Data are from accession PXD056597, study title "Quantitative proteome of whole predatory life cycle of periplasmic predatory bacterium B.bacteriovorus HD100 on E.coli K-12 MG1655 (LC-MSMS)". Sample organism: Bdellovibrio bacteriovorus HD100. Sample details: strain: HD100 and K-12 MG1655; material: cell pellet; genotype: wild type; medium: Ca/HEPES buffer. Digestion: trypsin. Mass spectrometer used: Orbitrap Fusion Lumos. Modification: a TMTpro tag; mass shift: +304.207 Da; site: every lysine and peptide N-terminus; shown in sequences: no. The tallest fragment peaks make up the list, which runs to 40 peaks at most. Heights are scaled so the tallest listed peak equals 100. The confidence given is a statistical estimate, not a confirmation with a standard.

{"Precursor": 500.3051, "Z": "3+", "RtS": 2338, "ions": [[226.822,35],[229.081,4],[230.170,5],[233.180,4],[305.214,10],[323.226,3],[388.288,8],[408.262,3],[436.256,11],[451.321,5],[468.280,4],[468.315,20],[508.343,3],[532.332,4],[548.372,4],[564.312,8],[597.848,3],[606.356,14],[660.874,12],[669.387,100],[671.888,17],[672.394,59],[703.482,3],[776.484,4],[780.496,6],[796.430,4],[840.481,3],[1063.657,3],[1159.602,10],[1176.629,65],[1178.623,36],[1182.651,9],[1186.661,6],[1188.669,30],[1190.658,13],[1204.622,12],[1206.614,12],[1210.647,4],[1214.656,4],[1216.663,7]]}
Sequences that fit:
* MQSQKIR | 90%
Theoretical neutral mass: 1497.8947 Da | Error: -0.8 ppm | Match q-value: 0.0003 | Precursor neutral mass: 1497.893 Da
Ion assignments:
606.356 → b(5)++
436.256 → b(1)
305.214 → whole tag
564.312 → b(2)
532.332 → y(6)++
1063.657 → y(6)
597.848 → b(5)-NH3++
703.482 → y(3)-NH3
408.262 → a(1)